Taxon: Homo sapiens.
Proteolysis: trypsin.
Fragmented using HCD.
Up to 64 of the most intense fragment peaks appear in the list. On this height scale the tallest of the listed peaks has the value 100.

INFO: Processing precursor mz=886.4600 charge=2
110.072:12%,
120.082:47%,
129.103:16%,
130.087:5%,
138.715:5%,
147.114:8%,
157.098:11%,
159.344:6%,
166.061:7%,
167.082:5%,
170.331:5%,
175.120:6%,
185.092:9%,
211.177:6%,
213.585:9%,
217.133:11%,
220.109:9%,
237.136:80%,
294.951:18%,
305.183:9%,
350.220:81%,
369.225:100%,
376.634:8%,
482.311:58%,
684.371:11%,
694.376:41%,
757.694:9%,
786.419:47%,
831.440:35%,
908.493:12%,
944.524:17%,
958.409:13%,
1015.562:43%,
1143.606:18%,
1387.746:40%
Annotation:
m/z 120.082: imm. F
m/z 157.098: int PS-28
m/z 167.082: int PS-18
m/z 175.120: y(1)
m/z 185.092: int PS
m/z 369.225: y(3)
m/z 482.311: y(4)
m/z 684.371: y(6)
m/z 694.376: y(12)(2+)
m/z 786.419: y(14)(2+)
m/z 831.440: y(7)
m/z 944.524: y(8)
m/z 1015.562: y(9)
m/z 1387.746: y(12)
Putative IDs:
1. EAPSPFQALFSDIPPR: high, 99%
Precursor error: +6.4 ppm
Backbone bonds with an ion: 9 of 15
Protein: Trinucleotide repeat-containing gene 18 protein (TNRC18, O15417)
Protein positions: 1066-1081
Species: Homo sapiens
Order not fixed by the main ion series: E1-A2, P3-S4, P5-Q7, S11-D12